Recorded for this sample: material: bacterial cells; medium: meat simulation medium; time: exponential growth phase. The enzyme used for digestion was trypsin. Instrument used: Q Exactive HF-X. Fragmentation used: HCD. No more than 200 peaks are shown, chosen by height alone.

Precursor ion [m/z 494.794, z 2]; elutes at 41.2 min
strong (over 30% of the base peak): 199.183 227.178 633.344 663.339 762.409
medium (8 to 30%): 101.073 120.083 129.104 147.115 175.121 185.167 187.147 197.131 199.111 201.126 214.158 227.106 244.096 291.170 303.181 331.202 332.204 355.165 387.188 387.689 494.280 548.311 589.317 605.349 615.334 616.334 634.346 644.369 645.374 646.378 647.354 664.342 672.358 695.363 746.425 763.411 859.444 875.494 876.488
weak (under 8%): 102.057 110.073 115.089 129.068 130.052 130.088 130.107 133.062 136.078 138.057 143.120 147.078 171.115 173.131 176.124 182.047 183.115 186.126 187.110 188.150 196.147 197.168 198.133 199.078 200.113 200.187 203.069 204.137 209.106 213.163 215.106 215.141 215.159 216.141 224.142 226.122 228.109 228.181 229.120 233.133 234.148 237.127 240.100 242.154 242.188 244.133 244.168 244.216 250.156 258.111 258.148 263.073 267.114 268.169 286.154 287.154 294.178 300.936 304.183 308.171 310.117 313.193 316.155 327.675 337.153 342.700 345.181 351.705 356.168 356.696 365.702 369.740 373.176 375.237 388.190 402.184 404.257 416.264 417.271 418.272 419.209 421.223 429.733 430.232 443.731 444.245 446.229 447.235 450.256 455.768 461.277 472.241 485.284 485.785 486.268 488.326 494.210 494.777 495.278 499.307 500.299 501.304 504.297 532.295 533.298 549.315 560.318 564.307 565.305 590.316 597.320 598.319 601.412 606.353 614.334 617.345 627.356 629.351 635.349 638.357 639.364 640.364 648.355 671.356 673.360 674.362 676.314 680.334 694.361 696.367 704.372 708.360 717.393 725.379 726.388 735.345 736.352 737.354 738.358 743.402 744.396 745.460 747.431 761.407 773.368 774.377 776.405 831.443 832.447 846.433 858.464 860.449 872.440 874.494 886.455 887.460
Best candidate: LLVDSGLSGK
Confidence in the match: 0.99
Intensity explained: 33% | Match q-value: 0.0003 | Residues whose order the peaks leave open: none
Peak assignments:
m/z 129.104: y1-H2O
m/z 130.088: y1-NH3
m/z 130.107: y1-H2O 13C
m/z 147.115: y1
m/z 186.126: y2-H2O
m/z 187.110: y2-NH3
m/z 199.183: a2
m/z 200.187: a2 13C
m/z 204.137: y2
m/z 227.178: b2
m/z 228.181: b2 13C
m/z 258.148: internal-SGL
m/z 291.170: y3
m/z 345.181: internal-SGLS
m/z 373.176: internal-DSGL
m/z 404.257: y4
m/z 429.733: y9-NH3++
m/z 430.232: y9-NH3++ 13C
m/z 461.277: y5
m/z 548.311: y6
m/z 549.315: y6 13C
m/z 663.339: y7
m/z 664.342: y7 13C
m/z 744.396: y8-H2O
m/z 762.409: y8
m/z 763.411: y8 13C
m/z 858.464: y9-NH3
m/z 875.494: y9